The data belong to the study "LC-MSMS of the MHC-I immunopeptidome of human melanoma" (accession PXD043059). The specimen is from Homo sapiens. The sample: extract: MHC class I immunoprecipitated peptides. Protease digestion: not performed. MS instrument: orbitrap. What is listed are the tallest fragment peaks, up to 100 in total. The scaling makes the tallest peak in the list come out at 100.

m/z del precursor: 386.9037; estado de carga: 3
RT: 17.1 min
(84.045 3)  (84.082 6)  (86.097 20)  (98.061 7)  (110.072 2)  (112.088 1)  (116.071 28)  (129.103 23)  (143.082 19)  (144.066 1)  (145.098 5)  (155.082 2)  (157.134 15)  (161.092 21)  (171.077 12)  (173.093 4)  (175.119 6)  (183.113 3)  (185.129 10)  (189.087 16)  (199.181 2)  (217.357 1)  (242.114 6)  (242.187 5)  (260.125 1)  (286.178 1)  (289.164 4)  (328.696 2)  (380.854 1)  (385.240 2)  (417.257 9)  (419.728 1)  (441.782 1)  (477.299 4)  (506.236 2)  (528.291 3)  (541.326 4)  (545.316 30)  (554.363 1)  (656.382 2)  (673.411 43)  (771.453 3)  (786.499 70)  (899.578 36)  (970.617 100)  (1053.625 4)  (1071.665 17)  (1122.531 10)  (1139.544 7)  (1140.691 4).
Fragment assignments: y1 (175.119), y2 (289.164), y3 (417.257), y4 (545.316), y5 (673.411), y6 (786.499), y7 (899.578), y8 (970.617), y9 (1071.665), b2 (189.087), b3 (260.125), y4-NH3 (528.291), y5-NH3 (656.382), y5-NH3 2+ (328.696), y6-NH3 2+ (385.240), y7-NH3 2+ (441.782), y8-NH3 2+ (477.299), b2-H2O (171.077), b3-H2O (242.114), a2 (161.092), int TA-CO (145.098), int TA-H2O (155.082), int AI-CO (157.134), int TA (173.093), int AI (185.129), int LK (242.187), int TAI (286.178), imm Q-NH3 (84.045), imm K-NH3 (84.082), imm L/I (86.097), imm R-NH3 (112.088)
ID: STAILKQKNR, near certain, 99%
PTMs: none | Formula: C49H91N17O15 | Theoretical neutral mass: 1157.6881 Da | Mass error: +1.0 ppm | Cleavages seen: 9 of 9 | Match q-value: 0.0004 | Protein's organism: Homo sapiens | Observed mass: 1157.689 Da